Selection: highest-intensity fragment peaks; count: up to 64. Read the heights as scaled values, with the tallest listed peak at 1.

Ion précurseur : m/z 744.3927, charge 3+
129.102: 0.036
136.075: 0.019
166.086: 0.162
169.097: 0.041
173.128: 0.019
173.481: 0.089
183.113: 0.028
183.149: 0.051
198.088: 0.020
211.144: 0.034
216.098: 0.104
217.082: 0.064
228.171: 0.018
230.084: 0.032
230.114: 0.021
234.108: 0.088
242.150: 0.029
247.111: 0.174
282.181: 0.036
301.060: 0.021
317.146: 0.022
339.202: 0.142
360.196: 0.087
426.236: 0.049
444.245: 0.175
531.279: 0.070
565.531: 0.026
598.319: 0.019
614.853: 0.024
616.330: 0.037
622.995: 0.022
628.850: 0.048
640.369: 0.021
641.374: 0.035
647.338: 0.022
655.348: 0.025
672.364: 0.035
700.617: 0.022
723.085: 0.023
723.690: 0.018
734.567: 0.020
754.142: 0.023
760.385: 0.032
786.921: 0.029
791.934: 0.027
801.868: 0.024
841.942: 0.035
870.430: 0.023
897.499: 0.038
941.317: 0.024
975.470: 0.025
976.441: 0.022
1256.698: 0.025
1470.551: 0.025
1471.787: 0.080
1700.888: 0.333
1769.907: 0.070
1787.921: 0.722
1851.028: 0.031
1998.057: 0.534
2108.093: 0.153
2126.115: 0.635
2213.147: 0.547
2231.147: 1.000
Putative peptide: VM(ox)LPAIKTESGLSQTQSPLQS (confident, 99%)
Modified residues: oxidation on M2 | Elemental formula: C95H163N25O34S | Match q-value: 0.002 | Protein match: Protein phosphatase EYA4 (EYA4, O95677)
Labelled peaks:
2231.147 → parent
1787.921 → b17
2126.115 → b20
1998.057 → b19
1700.888 → b16
444.245 → y4
247.111 → b2
2108.093 → b20-H2O
339.202 → int(PLQ)
216.098 → y2-H2O
234.108 → y2
360.196 → b3
1471.787 → b14
531.279 → y5
1769.907 → b17-H2O
217.082 → y2-NH3
183.149 → int(LP-CO)
426.236 → y4-H2O
628.850 → b12^2+
169.097 → int(PA)
282.181 → int(LPA)
641.374 → b6
841.942 → b16-H2O^2+
672.364 → b13^2+
211.144 → int(LP)
760.385 → y7
242.150 → int(LQ)
786.921 → b15^2+
183.113 → b2-CH4SO
1256.698 → b12
975.470 → y9
870.430 → y8-H2O
317.146 → int(SQT)
230.114 → int(QT)
640.369 → int(PAIKTE)

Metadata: The analysed material came from Homo sapiens. Sample conditions: run type: fraction series; strain: SK-N-MC expressing HLA-A*02:01; material: cells; health: Ewing sarcoma; treatment: untreated; extract: HLA class I peptides (bb7.2 immunoprecipitation); fraction: 2. The peptides were not produced by a protease digestion step. Run on Orbitrap Fusion.